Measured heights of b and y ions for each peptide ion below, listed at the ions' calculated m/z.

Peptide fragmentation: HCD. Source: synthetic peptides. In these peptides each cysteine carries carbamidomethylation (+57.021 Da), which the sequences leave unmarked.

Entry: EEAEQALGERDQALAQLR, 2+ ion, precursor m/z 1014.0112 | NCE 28
productMz:175.119 | height:40 | label:y1
productMz:259.092 | height:6 | label:b2
productMz:288.203 | height:9 | label:y2
productMz:330.130 | height:8 | label:b3
productMz:416.262 | height:6 | label:y3
productMz:459.172 | height:4 | label:b4
productMz:487.299 | height:9 | label:y4
productMz:535.807 | height:25 | label:y9^2+
productMz:587.231 | height:5 | label:b5
productMz:600.383 | height:6 | label:y5
productMz:628.839 | height:8 | label:y11^2+
productMz:658.268 | height:12 | label:b6
productMz:671.420 | height:8 | label:y6
productMz:678.805 | height:4 | label:b12^2+
productMz:685.381 | height:6 | label:y12^2+
productMz:714.323 | height:4 | label:b13^2+
productMz:720.900 | height:11 | label:y13^2+
productMz:770.866 | height:3 | label:b14^2+
productMz:771.352 | height:9 | label:b7
productMz:784.929 | height:77 | label:y14^2+
productMz:799.478 | height:97 | label:y7
productMz:806.384 | height:5 | label:b15^2+
productMz:849.450 | height:6 | label:y15^2+
productMz:870.413 | height:3 | label:b16^2+
productMz:884.969 | height:100 | label:y16^2+
productMz:914.505 | height:14 | label:y8
productMz:926.955 | height:4 | label:b17^2+
productMz:949.490 | height:48 | label:y17^2+
productMz:957.416 | height:4 | label:b9
productMz:1070.607 | height:10 | label:y9
productMz:1113.517 | height:9 | label:b10
productMz:1228.544 | height:68 | label:b11
productMz:1356.603 | height:4 | label:b12
productMz:1427.640 | height:4 | label:b13
productMz:1540.724 | height:8 | label:b14
productMz:1611.761 | height:10 | label:b15
productMz:1852.904 | height:9 | label:b17

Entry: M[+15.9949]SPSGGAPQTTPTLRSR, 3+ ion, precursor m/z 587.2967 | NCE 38
productMz:175.119 | height:17 | label:y1
productMz:235.075 | height:29 | label:b2
productMz:262.151 | height:5 | label:y2
productMz:332.127 | height:1 | label:b3
productMz:365.222 | height:6 | label:y6^2+
productMz:415.746 | height:4 | label:y7^2+
productMz:418.252 | height:1 | label:y3
productMz:466.270 | height:5 | label:y8^2+
productMz:530.299 | height:5 | label:y9^2+
productMz:578.825 | height:66 | label:y10^2+
productMz:614.344 | height:10 | label:y11^2+
productMz:642.855 | height:17 | label:y12^2+
productMz:671.365 | height:67 | label:y13^2+
productMz:714.881 | height:100 | label:y14^2+
productMz:729.437 | height:14 | label:y6
productMz:763.408 | height:97 | label:y15^2+
productMz:806.924 | height:12 | label:y16^2+
productMz:830.484 | height:5 | label:y7
productMz:931.532 | height:6 | label:y8
productMz:1059.591 | height:2 | label:y9
productMz:1156.643 | height:7 | label:y10

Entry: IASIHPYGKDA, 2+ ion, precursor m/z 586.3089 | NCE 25
productMz:185.128 | height:37 | label:b2
productMz:205.082 | height:21 | label:y2
productMz:272.160 | height:15 | label:b3
productMz:390.198 | height:8 | label:y4
productMz:394.190 | height:12 | label:y7^2+
productMz:484.272 | height:29 | label:b9^2+
productMz:494.248 | height:47 | label:y9^2+
productMz:522.303 | height:61 | label:b5
productMz:529.767 | height:44 | label:y10^2+
productMz:541.785 | height:98 | label:b10^2+
productMz:650.314 | height:100 | label:y6
productMz:787.373 | height:45 | label:y7
productMz:967.536 | height:23 | label:b9
productMz:987.489 | height:41 | label:y9
productMz:1058.526 | height:14 | label:y10

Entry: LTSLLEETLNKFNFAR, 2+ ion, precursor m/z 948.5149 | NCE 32
productMz:175.119 | height:30 | label:y1
productMz:215.139 | height:27 | label:b2
productMz:246.156 | height:14 | label:y2
productMz:302.171 | height:34 | label:b3
productMz:393.224 | height:13 | label:y3
productMz:415.255 | height:32 | label:b4
productMz:507.267 | height:28 | label:y4
productMz:528.339 | height:9 | label:b5
productMz:555.806 | height:7 | label:y9^2+
productMz:620.328 | height:14 | label:y10^2+
productMz:654.336 | height:36 | label:y5
productMz:657.382 | height:8 | label:b6
productMz:684.849 | height:15 | label:y11^2+
productMz:741.391 | height:28 | label:y12^2+
productMz:782.431 | height:30 | label:y6
productMz:797.933 | height:14 | label:y13^2+
productMz:841.449 | height:42 | label:y14^2+
productMz:887.472 | height:5 | label:b8
productMz:891.973 | height:17 | label:y15^2+
productMz:896.474 | height:55 | label:y7
productMz:1009.558 | height:49 | label:y8
productMz:1110.605 | height:61 | label:y9
productMz:1239.648 | height:63 | label:y10
productMz:1368.691 | height:100 | label:y11
productMz:1389.762 | height:8 | label:b12
productMz:1481.775 | height:44 | label:y12
productMz:1503.805 | height:4 | label:b13
productMz:1594.859 | height:4 | label:y13
productMz:1681.891 | height:5 | label:y14

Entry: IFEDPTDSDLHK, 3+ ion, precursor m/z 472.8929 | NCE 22
productMz:147.113 | height:5 | label:y1
productMz:261.160 | height:28 | label:b2
productMz:284.172 | height:3 | label:y2
productMz:300.161 | height:6 | label:y5^2+
productMz:357.674 | height:3 | label:y6^2+
productMz:390.202 | height:2 | label:b3
productMz:397.256 | height:3 | label:y3
productMz:456.725 | height:73 | label:y8^2+
productMz:505.229 | height:11 | label:b4
productMz:512.283 | height:3 | label:y4
productMz:514.238 | height:28 | label:y9^2+
productMz:578.759 | height:76 | label:y10^2+
productMz:599.315 | height:9 | label:y5
productMz:602.282 | height:2 | label:b5
productMz:635.783 | height:1 | label:b11^2+
productMz:652.294 | height:100 | label:y11^2+
productMz:714.342 | height:14 | label:y6
productMz:815.389 | height:3 | label:y7
productMz:912.442 | height:14 | label:y8
productMz:1027.469 | height:6 | label:y9

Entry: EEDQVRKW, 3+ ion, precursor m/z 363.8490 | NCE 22
productMz:205.097 | height:3 | label:y1
productMz:245.150 | height:5 | label:y3^2+
productMz:294.684 | height:19 | label:y4^2+
productMz:358.714 | height:21 | label:y5^2+
productMz:416.227 | height:100 | label:y6^2+
productMz:443.225 | height:4 | label:b7^2+
productMz:480.749 | height:16 | label:y7^2+
productMz:489.293 | height:2 | label:y3
productMz:588.362 | height:3 | label:y4

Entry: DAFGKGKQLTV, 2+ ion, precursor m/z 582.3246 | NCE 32
productMz:118.086 | height:25 | label:y1
productMz:187.071 | height:33 | label:b2
productMz:219.134 | height:100 | label:y2
productMz:334.140 | height:9 | label:b3
productMz:391.161 | height:8 | label:b4
productMz:415.758 | height:12 | label:y8^2+
productMz:416.719 | height:5 | label:b8^2+
productMz:473.261 | height:18 | label:b9^2+
productMz:489.293 | height:46 | label:y9^2+
productMz:519.256 | height:4 | label:b5
productMz:523.785 | height:19 | label:b10^2+
productMz:524.811 | height:20 | label:y10^2+
productMz:576.278 | height:5 | label:b6
productMz:588.372 | height:5 | label:y5
productMz:645.393 | height:30 | label:y6
productMz:704.373 | height:13 | label:b7
productMz:773.488 | height:14 | label:y7
productMz:830.509 | height:50 | label:y8
productMz:832.431 | height:16 | label:b8
productMz:945.515 | height:24 | label:b9
productMz:977.578 | height:16 | label:y9

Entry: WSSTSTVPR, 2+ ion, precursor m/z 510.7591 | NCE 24
productMz:175.119 | height:5 | label:y1
productMz:272.172 | height:60 | label:y2
productMz:274.119 | height:36 | label:b2
productMz:361.151 | height:5 | label:b3
productMz:371.240 | height:26 | label:y3
productMz:462.198 | height:2 | label:b4
productMz:472.288 | height:32 | label:y4
productMz:559.320 | height:50 | label:y5
productMz:660.367 | height:57 | label:y6
productMz:747.400 | height:100 | label:y7
productMz:749.346 | height:1 | label:b7
productMz:834.432 | height:73 | label:y8

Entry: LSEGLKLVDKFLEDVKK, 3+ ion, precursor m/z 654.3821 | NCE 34
productMz:147.113 | height:73 | label:y1
productMz:201.123 | height:63 | label:b2
productMz:275.208 | height:58 | label:y2
productMz:330.166 | height:4 | label:b3
productMz:366.219 | height:4 | label:y6^2+
productMz:371.229 | height:1 | label:b7^2+
productMz:374.276 | height:68 | label:y3
productMz:387.187 | height:28 | label:b4
productMz:439.753 | height:20 | label:y7^2+
productMz:489.303 | height:27 | label:y4
productMz:500.271 | height:11 | label:b5
productMz:503.800 | height:21 | label:y8^2+
productMz:542.324 | height:7 | label:b10^2+
productMz:561.314 | height:10 | label:y9^2+
productMz:610.848 | height:6 | label:y10^2+
productMz:615.858 | height:27 | label:b11^2+
productMz:618.346 | height:52 | label:y5
productMz:628.366 | height:21 | label:b6
productMz:667.390 | height:14 | label:y11^2+
productMz:672.400 | height:10 | label:b12^2+
productMz:731.430 | height:100 | label:y6
productMz:736.922 | height:6 | label:b13^2+
productMz:741.451 | height:20 | label:b7
productMz:787.979 | height:8 | label:y13^2+
productMz:794.435 | height:25 | label:b14^2+
productMz:816.490 | height:44 | label:y14^2+
productMz:840.519 | height:20 | label:b8
productMz:843.969 | height:7 | label:b15^2+
productMz:878.498 | height:55 | label:y7
productMz:881.011 | height:48 | label:y15^2+
productMz:908.017 | height:8 | label:b16^2+
productMz:924.527 | height:94 | label:y16^2+
productMz:955.546 | height:21 | label:b9
productMz:1006.593 | height:13 | label:y8
productMz:1083.641 | height:10 | label:b10
productMz:1121.620 | height:14 | label:y9
productMz:1220.688 | height:11 | label:y10
productMz:1230.709 | height:4 | label:b11
productMz:1333.773 | height:11 | label:y11
productMz:1461.868 | height:3 | label:y12

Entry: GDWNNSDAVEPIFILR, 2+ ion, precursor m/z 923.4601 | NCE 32
productMz:175.119 | height:14 | label:y1
productMz:288.203 | height:14 | label:y2
productMz:359.135 | height:5 | label:b3
productMz:401.287 | height:11 | label:y3
productMz:473.178 | height:5 | label:b4
productMz:548.355 | height:16 | label:y4
productMz:587.221 | height:3 | label:b5
productMz:758.492 | height:100 | label:y6
productMz:887.535 | height:75 | label:y7
productMz:986.603 | height:49 | label:y8
productMz:1057.641 | height:47 | label:y9
productMz:1172.667 | height:45 | label:y10
productMz:1259.699 | height:44 | label:y11
productMz:1373.742 | height:26 | label:y12
productMz:1487.785 | height:9 | label:y13